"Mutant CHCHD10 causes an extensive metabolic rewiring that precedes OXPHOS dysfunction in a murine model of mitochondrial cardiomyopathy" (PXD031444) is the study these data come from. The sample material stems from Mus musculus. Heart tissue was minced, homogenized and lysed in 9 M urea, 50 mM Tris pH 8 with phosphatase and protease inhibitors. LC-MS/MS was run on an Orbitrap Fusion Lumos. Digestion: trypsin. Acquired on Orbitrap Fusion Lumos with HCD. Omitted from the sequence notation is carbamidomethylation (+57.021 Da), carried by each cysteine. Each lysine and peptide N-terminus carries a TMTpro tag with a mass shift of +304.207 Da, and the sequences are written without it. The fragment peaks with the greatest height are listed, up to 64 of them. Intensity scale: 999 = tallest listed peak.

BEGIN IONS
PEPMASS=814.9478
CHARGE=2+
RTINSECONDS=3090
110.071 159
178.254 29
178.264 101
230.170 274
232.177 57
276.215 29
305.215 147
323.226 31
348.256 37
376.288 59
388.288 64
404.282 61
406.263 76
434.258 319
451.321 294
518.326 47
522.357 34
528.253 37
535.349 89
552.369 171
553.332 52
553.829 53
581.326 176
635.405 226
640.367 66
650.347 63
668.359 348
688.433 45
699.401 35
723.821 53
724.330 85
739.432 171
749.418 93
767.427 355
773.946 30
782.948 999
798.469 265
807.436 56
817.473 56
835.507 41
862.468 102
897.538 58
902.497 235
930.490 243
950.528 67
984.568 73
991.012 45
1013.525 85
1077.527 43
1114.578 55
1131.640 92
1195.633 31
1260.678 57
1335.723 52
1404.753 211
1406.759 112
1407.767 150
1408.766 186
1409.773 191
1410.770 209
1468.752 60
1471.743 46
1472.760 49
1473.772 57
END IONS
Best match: EFSVYM[Oxidation]TK - 0.99
Calculated monoisotopic mass: 1627.8777 Da
Share of listed intensity explained: 62%
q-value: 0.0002
Source protein: Aspartate aminotransferase, mitochondrial (Got2, P05202)
Observed mass: 1627.881 Da
Order taken from the database: none
Peak annotations: 305.215 (intact tag); 406.263 (a1); 434.258 (b1); 451.321 (y1); 552.369 (y2); 553.332 (a2); 581.326 (b2); 635.405 (y3-64); 640.367 (a3); 650.347 (b3-18); 668.359 (b3); 699.401 (y3); 739.432 (a4); 749.418 (b4-18); 767.427 (b4); 782.948 (parent-64^2); 798.469 (y4-64); 862.468 (y4); 897.538 (y5-64); 902.497 (a5); 930.490 (b5); 984.568 (y6-64); 1013.525 (b6-64); 1077.527 (b6); 1114.578 (b7-64); 1131.640 (y7-64); 1195.633 (y7)